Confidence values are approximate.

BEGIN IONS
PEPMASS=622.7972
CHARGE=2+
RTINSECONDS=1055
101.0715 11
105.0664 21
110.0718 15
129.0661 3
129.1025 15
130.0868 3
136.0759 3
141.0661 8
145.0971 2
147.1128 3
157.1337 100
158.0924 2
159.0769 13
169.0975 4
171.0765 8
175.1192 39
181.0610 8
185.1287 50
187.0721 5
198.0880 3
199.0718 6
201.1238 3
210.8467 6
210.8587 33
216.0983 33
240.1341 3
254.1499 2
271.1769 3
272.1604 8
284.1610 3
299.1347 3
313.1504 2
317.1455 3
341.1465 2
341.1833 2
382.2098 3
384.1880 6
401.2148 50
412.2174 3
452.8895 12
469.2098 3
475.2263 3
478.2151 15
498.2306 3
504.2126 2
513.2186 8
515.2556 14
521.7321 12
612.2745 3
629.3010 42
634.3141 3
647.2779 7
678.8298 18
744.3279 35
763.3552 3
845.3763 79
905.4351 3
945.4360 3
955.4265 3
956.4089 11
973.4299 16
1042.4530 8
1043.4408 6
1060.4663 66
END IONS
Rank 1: ALSQTDNNPER (confidence 99%)
Modified residues: none
Precursor mass error: +0.4 ppm
Share of listed intensity explained: 72%
Order not shown by the fragments: A1-L2, P9-E10
Ion assignments: 101.0715 is imm. Q, 157.1337 is a2, 158.0924 is y1-NH3, 175.1192 is y1, 185.1287 is b2, 198.0880 is int. SQ-H2O, 201.1238 is int. LS, 216.0983 is int. SQ, 254.1499 is b3-H2O, 272.1604 is b3, 299.1347 is int. SQT-H2O, 317.1455 is int. SQT, 341.1465 is int. NPE, 382.2098 is b4-H2O, 384.1880 is y3-NH3, 401.2148 is y3, 478.2151 is y8-H2O++, 498.2306 is y4-NH3, 515.2556 is y4, 521.7321 is y9-H2O++, 612.2745 is y5-NH3, 629.3010 is y5, 744.3279 is y6, 845.3763 is y7, 955.4265 is y8-H2O, 956.4089 is y8-NH3, 973.4299 is y8, 1042.4530 is y9-H2O, 1043.4408 is y9-NH3, 1060.4663 is y9

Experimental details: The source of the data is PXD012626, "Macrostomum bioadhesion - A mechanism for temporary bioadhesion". Taxon: Macrostomum lignano. Sample details: strain: DV1; material: tail tissue; extract: deglycosylated. Protein digestion was performed with trypsin. MS2 spectra: HCD, acquired on Q Exactive.